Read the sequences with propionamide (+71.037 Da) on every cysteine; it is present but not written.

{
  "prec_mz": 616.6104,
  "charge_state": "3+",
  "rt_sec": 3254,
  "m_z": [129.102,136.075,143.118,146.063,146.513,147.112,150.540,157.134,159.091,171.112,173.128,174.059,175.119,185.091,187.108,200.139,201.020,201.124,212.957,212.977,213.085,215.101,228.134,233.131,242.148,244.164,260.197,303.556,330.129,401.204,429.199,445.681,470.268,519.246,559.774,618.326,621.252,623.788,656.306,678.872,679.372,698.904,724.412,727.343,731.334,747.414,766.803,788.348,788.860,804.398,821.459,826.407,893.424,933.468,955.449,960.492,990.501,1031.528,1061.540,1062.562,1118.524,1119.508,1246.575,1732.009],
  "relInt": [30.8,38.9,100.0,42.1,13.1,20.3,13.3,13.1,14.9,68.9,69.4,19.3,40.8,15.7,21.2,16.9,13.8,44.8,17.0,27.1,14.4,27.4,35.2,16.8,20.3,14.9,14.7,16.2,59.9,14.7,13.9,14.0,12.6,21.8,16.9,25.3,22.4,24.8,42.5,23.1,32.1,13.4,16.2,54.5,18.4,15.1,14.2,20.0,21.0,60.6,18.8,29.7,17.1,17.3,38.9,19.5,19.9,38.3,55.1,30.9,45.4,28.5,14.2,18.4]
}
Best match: (+42.01)-MVDDVQYEVASQHER
Probability: 99%
Chemical formula: C77H118N22O29S
Theoretical neutral mass: 1846.8156 Da
Bonds covered: 9 of 14
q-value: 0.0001
Source protein: Solute carrier family 7 member 7 (SLC7A7, A0A3Q1LXY7)
Protein positions: 33-47
Taxon: Bos taurus
Order not shown by the fragments: D3-V5, S11-E14
Fragment matches: 330.129 VDD internal | 727.343 y6 | 1118.524 y9 | 656.306 y5 | 146.063 a1 | 175.119 y1 | 955.449 y8 | 136.075 immonium Y | 826.407 y7 | 623.788 y10++ | 788.348 y13++ | 174.059 b1 | 1246.575 y10

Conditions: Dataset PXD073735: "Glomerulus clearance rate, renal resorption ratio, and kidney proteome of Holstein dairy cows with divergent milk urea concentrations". The sample was obtained from Bos taurus. Experimental condition: strain: German Holstein; material: kidney cortex and medulla; medium: total mixed ration, 15% crude protein. Proteins were subjected to digestion with trypsin. Data were collected on Q Exactive HF.